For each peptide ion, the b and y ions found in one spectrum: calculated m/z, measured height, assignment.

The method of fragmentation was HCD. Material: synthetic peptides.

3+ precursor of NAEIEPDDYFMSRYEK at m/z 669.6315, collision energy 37
147.11|0.39 (y1)
186.09|1.00 (b2)
276.16|0.07 (y2)
315.13|0.75 (b3)
407.20|0.05 (y6²⁺)
428.21|0.05 (b4)
439.22|0.11 (y3)
480.73|0.09 (y7²⁺)
562.27|0.16 (y8²⁺)
595.32|0.11 (y4)
619.78|0.18 (y9²⁺)
677.29|0.10 (y10²⁺)
682.35|0.59 (y5)
725.82|0.69 (y11²⁺)
813.39|0.79 (y6)
960.46|0.73 (y7)
1123.52|0.46 (y8)
1238.55|0.28 (y9)
1353.58|0.25 (y10)
1450.63|0.42 (y11)
1579.67|0.04 (y12)

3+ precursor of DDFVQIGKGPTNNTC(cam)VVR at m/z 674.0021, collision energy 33
175.12|0.41 (y1)
231.06|0.46 (b2)
274.19|0.11 (y2)
373.26|0.09 (y3)
378.13|0.96 (b3)
477.20|0.20 (b4)
530.76|0.11 (y9²⁺)
533.29|0.20 (y4)
559.27|0.16 (y10²⁺)
605.26|0.04 (b5)
623.32|0.36 (y11²⁺)
634.33|0.26 (y5)
651.83|0.95 (y12²⁺)
708.37|0.61 (y13²⁺)
744.36|0.13 (b14²⁺)
748.38|0.21 (y6)
772.40|0.37 (y14²⁺)
821.94|0.24 (y15²⁺)
862.42|0.25 (y7)
895.47|0.04 (y16²⁺)
963.47|0.13 (y8)
1060.52|0.43 (y9)
1117.54|1.00 (y10)
1302.66|0.28 (y12)
1415.74|0.03 (y13)

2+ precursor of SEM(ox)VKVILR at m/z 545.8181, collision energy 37
175.12|0.57 (y1)
217.08|0.41 (b2)
288.20|0.15 (y2)
314.73|0.11 (y5²⁺)
364.12|0.23 (b3)
364.26|0.06 (y6²⁺)
401.29|0.33 (y3)
437.78|0.23 (y7²⁺)
463.19|0.03 (b4)
500.36|0.81 (y4)
502.30|0.06 (y8²⁺)
628.45|1.00 (y5)
690.35|0.05 (b6)
727.52|0.52 (y6)
803.43|0.03 (b7)
874.55|0.08 (y7)

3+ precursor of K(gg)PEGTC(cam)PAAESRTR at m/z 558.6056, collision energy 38
175.12|0.05 (y1)
260.15|0.05 (y4²⁺)
276.17|0.02 (y2)
340.20|0.04 (b2)
444.24|0.08 (y8²⁺)
469.24|0.03 (b3)
478.22|0.06 (b8²⁺)
519.30|0.05 (y4)
524.25|0.08 (y9²⁺)
574.78|0.05 (y10²⁺)
603.29|0.42 (y11²⁺)
627.31|0.01 (b5)
648.34|0.01 (y5)
667.81|0.34 (y12²⁺)
716.34|1.00 (y13²⁺)
719.38|0.02 (y6)
787.34|0.01 (b6)
790.42|0.01 (y7)
887.47|0.08 (y8)
1047.50|0.02 (y9)
1205.57|0.02 (y11)

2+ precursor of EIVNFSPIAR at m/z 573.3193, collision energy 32
175.12|0.08 (y1)
243.13|0.47 (b2)
246.16|0.05 (y2)
342.20|0.05 (b3)
359.24|0.01 (y3)
452.26|0.01 (y8²⁺)
456.29|0.55 (y4)
543.32|0.71 (y5)
603.31|0.02 (b5)
690.39|0.61 (y6)
787.40|0.10 (b7)
804.44|1.00 (y7)
903.50|0.70 (y8)

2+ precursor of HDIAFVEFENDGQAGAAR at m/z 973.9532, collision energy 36
175.12|0.13 (y1)
246.16|0.03 (y2)
253.09|1.00 (b2)
366.18|0.33 (b3)
374.21|0.05 (y4)
437.21|0.23 (b4)
445.25|0.04 (y5)
584.28|0.14 (b5)
630.33|0.68 (y7)
683.35|0.03 (b6)
745.36|0.05 (y8)
812.39|0.04 (b7)
859.40|0.11 (y9)
959.46|0.02 (b8)
988.44|0.07 (y10)
1135.51|0.20 (y11)
1264.56|0.21 (y12)
1363.62|0.19 (y13)
1510.69|0.14 (y14)
1581.73|0.11 (y15)
1694.81|0.06 (y16)
1809.84|0.03 (y17)

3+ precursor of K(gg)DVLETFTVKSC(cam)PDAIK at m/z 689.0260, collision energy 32
147.11|0.62 (y1)
260.20|0.19 (y2)
331.23|0.33 (y3)
358.17|0.29 (b2)
457.24|0.32 (b3)
459.74|0.26 (y8²⁺)
509.27|0.09 (y9²⁺)
543.31|0.41 (y5)
559.80|0.09 (y10²⁺)
570.32|0.15 (b4)
633.33|0.08 (y11²⁺)
683.86|0.25 (y12²⁺)
703.34|0.25 (y6)
748.38|0.39 (y13²⁺)
790.38|1.00 (y7)
800.41|0.28 (b6)
804.92|0.42 (y14²⁺)
854.45|0.39 (y15²⁺)
903.44|0.18 (b15²⁺)
911.97|0.39 (y16²⁺)
918.47|0.74 (y8)
947.48|0.09 (b7)
1017.54|0.31 (y9)
1118.59|0.33 (y10)
1265.66|0.17 (y11)
1366.70|0.16 (y12)
1495.75|0.09 (y13)

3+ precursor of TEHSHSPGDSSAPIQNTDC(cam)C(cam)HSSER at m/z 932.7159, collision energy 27
175.12|0.07 (y1)
368.16|0.09 (b3)
391.19|0.07 (y3)
455.19|0.12 (b4)
468.18|0.15 (y7²⁺)
478.23|0.09 (y4)
561.73|0.08 (b11²⁺)
576.21|0.11 (y9²⁺)
592.25|0.10 (b5)
597.24|0.19 (b12²⁺)
615.28|0.12 (y5)
633.24|0.10 (y10²⁺)
645.77|0.17 (b13²⁺)
679.28|0.41 (b6)
697.26|0.16 (y11²⁺)
702.31|0.12 (b14²⁺)
766.34|0.21 (b15²⁺)
775.32|0.07 (y6)
802.33|1.00 (y13²⁺)
823.36|0.08 (b16²⁺)
837.85|0.12 (y14²⁺)
881.37|0.06 (y15²⁺)
924.88|0.27 (y16²⁺)
931.40|0.06 (b18²⁺)
935.35|0.10 (y7)
948.38|0.13 (b9)
1035.41|0.05 (b10)
1050.37|0.17 (y8)
1059.43|0.56 (y19²⁺)
1102.95|0.28 (y20²⁺)
1151.42|0.17 (y9)
1171.48|0.20 (y21²⁺)
1193.48|0.47 (b12)
1215.00|0.21 (y22²⁺)
1265.46|0.34 (y10)
1393.52|0.19 (y11)
1403.62|0.09 (b14)
1531.68|0.07 (b15)
1603.66|0.13 (y13)

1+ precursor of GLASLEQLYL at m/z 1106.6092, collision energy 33
132.10|0.01 (y1)
171.11|0.46 (b2)
242.15|1.00 (b3)
295.17|0.43 (y2)
329.18|0.75 (b4)
408.25|0.06 (y3)
442.27|0.53 (b5)
571.31|0.78 (b6)
699.37|0.53 (b7)
812.45|0.34 (b8)
975.51|0.04 (b9)

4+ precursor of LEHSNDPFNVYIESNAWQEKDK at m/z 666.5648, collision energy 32
147.11|0.14 (y1)
243.13|0.17 (b2)
262.14|0.16 (y2)
348.65|0.16 (b6²⁺)
380.19|0.14 (b3)
390.23|0.15 (y3)
397.18|0.22 (b7²⁺)
452.73|0.03 (y7²⁺)
467.22|0.06 (b4)
470.71|0.11 (b8²⁺)
509.75|0.04 (y8²⁺)
527.73|0.24 (b9²⁺)
553.27|0.28 (y9²⁺)
577.27|0.12 (b10²⁺)
581.27|0.09 (b5)
617.79|0.39 (y10²⁺)
647.34|0.24 (y5)
674.33|0.63 (y11²⁺)
696.29|1.00 (b6)
755.86|0.91 (y12²⁺)
793.35|0.37 (b7)
805.40|0.22 (y13²⁺)
833.42|0.38 (y6)
862.42|0.27 (y14²⁺)
904.45|0.19 (y7)
935.95|0.04 (y15²⁺)
940.42|0.29 (b8)
1018.50|0.16 (y8)
1054.46|0.36 (b9)
1105.53|0.42 (y9)
1153.53|0.10 (b10)
1234.57|0.47 (y10)
1347.65|0.17 (y11)
1510.72|0.11 (y12)

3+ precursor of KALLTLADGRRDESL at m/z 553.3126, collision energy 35
132.10|0.09 (y1)
200.14|0.05 (b2)
219.13|0.04 (y2)
313.22|0.05 (b3)
416.72|0.46 (y7²⁺)
426.31|0.03 (b4)
474.23|0.02 (y8²⁺)
509.75|0.03 (y9²⁺)
566.29|0.04 (y10²⁺)
616.82|0.32 (y11²⁺)
640.44|0.03 (b6)
673.36|0.55 (y12²⁺)
729.90|0.66 (y13²⁺)
765.42|1.00 (y14²⁺)
832.43|0.05 (y7)

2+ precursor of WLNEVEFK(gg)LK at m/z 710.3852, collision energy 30
147.11|0.07 (y1)
260.20|0.08 (y2)
300.17|0.30 (b2)
414.21|0.10 (b3)
502.33|0.13 (y3)
543.26|0.09 (b4)
560.80|0.04 (y8²⁺)
617.35|0.04 (y9²⁺)
642.32|0.03 (b5)
649.40|0.22 (y4)
771.37|0.01 (b6)
778.45|0.43 (y5)
877.51|0.38 (y6)
1006.56|0.22 (y7)
1120.60|1.00 (y8)
1160.57|0.01 (b8)
1233.68|0.19 (y9)

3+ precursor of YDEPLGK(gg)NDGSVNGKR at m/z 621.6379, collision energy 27
175.12|0.03 (y1)
279.10|0.30 (b2)
359.20|0.04 (y7²⁺)
360.24|0.02 (y3)
408.14|0.13 (b3)
416.72|0.01 (y8²⁺)
473.74|0.03 (y9²⁺)
474.28|0.04 (y4)
505.19|0.02 (b4)
573.35|0.03 (y5)
594.81|0.03 (y10²⁺)
618.28|0.02 (b5)
623.32|0.21 (y11²⁺)
660.38|0.02 (y6)
679.86|0.09 (y12²⁺)
717.40|0.06 (y7)
728.39|1.00 (y13²⁺)
792.91|0.21 (y14²⁺)
832.43|0.03 (y8)
850.42|0.24 (y15²⁺)
946.47|0.04 (y9)
1245.63|0.01 (y11)

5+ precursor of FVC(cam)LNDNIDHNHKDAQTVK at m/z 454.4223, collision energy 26
147.11|0.43 (y1)
246.18|0.09 (y2)
247.14|0.37 (b2)
347.23|0.09 (y3)
393.21|0.26 (y10³⁺)
395.23|0.14 (y7²⁺)
407.17|1.00 (b3)
431.55|0.57 (y11³⁺)
463.76|0.11 (y8²⁺)
469.24|0.51 (y12³⁺)
507.26|0.34 (y13³⁺)
520.26|0.17 (b4)
520.78|0.14 (y9²⁺)
545.60|0.49 (y14³⁺)
583.62|0.14 (y15³⁺)
589.31|0.31 (y10²⁺)
634.30|0.09 (b5)
646.82|0.31 (y11²⁺)
661.35|0.31 (y6)
703.36|0.17 (y12²⁺)
749.33|0.06 (b6)
789.45|0.06 (y7)